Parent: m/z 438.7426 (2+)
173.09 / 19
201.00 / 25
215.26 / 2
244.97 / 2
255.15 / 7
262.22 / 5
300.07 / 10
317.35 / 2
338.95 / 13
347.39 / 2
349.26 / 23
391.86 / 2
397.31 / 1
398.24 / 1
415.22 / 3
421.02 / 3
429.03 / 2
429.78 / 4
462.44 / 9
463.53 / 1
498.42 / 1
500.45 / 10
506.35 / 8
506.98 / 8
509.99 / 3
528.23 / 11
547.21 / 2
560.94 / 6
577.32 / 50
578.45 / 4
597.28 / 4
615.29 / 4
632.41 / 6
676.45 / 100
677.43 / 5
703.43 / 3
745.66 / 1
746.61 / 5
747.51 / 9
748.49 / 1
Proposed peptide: SLVDISSR
P(correct): 99%
Theoretical neutral mass: 875.4712 Da; Bonds covered: 5 of 7; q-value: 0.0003; Order taken from the database: S1-L2, S7-R8
Peak identities: a2 = 173.09; b2 = 201.00; y2 = 262.22; b3 = 300.07; y6^2+ = 338.95; y3 = 349.26; b4 = 415.22; parent-H2O^2+ = 429.78; y4 = 462.44; y4 iso1 = 463.53; b5 = 528.23; y5 = 577.32; y5 iso1 = 578.45; b6-H2O = 597.28; b6 = 615.29; y6 = 676.45; y6 iso1 = 677.43

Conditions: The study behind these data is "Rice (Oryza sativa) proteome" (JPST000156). Sample: Oryza sativa. Experimental condition: material: undifferentiated cultured cells; extract: tryptic digest. Proteolysis: trypsin. Recorded on LTQ Orbitrap. Fragment m/z values are accurate only to about 0.5.